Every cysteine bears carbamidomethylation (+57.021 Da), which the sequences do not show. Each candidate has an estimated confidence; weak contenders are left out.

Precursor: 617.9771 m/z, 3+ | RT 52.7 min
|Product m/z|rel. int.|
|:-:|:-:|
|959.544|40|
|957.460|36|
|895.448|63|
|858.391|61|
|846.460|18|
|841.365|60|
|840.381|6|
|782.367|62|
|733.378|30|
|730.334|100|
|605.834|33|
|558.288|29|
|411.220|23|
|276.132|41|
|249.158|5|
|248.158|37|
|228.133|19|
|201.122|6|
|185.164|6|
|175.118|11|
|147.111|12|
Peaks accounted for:
y1: 147.111
internal VQ: 228.133
y2: 248.158
y3: 411.220
y4: 558.288
y6: 730.334
b6: 782.367
y7-H2O: 840.381
y7-NH3: 841.365
y7: 858.391
b7: 895.448
y8: 957.460
Call: VDKEFYIVQGDFYTK (prob. 0.99)
Monoisotopic mass: 1850.9091 Da; Share of listed intensity explained: 73%; Bonds covered: 8 of 14; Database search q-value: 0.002; Observed mass: 1850.909 Da; Residues the ladder does not order: V1-Y6, G10-D11

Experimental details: The peptides result from digestion with trypsin. Data were collected on Q Exactive.